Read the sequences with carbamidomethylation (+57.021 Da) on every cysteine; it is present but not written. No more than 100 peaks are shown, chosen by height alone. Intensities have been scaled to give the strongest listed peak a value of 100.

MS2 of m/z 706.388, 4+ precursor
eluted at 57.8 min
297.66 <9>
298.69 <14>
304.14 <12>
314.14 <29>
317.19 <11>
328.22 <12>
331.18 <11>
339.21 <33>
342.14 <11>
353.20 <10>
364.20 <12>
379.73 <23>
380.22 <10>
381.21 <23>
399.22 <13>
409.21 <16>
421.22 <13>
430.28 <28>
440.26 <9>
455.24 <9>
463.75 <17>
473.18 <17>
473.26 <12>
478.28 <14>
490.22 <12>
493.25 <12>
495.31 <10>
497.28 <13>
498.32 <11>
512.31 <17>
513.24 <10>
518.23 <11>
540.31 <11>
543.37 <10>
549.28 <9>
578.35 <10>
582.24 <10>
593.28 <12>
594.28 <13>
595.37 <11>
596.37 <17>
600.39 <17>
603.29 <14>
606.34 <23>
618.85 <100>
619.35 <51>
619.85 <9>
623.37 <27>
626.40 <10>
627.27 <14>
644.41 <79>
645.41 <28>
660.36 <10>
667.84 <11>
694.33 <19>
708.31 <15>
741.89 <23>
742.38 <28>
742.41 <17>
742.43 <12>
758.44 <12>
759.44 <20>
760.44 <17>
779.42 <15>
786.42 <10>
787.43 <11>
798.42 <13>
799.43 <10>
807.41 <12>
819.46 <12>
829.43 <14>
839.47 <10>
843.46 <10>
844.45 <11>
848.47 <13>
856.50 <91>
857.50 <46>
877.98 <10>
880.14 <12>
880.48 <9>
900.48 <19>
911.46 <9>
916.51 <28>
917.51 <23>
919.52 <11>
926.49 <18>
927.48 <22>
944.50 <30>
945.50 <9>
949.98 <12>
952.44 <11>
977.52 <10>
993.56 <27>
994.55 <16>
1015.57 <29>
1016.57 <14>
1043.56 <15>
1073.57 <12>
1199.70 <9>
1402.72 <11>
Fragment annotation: 317.19 -> y3 | 430.28 -> y4 | 543.37 -> y5 | 644.41 -> y6 | 759.44 -> y7 | 856.50 -> y8 | 993.56 -> y9 | 497.28 -> y9++ | 618.85 -> y11++ | 741.89 -> y13++ | 798.42 -> y14++ | 880.14 -> y24+++ | 660.36 -> y24++++ | 626.40 -> y6-H2O | 742.41 -> y7-NH3 | 839.47 -> y8-NH3 | 667.84 -> y12-NH3++ | 314.14 -> int. PDT | 328.22 -> int. TLL | 339.21 -> int. IPQ | 381.21 -> int. SRH | 490.22 -> int. MDSR | 495.31 -> int. PQLR | 540.31 -> int. PDTLL | 623.37 -> int. PQLRGA | 619.35 -> y11++ isotope | 619.85 -> y11++ 2nd isotope | 645.41 -> y6 isotope | 742.38 -> y13++ isotope | 760.44 -> y7 isotope | 857.50 -> y8 isotope | 880.48 -> y24+++ isotope | 994.55 -> y9 isotope
Sequence: AIPQLRGAYGTVIMDSRHPDTLLAAR
Probability correct: 90%
Modifications: none
Formula: C123H204N38O36S
Share of listed intensity explained: 48%
Bond coverage: 11 of 25
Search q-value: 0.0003
Order not shown by the fragments: A1-I2, P3-V12, M14-D15, S16-R17, A24-R26

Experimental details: The protein sample was treated with trypsin for digestion.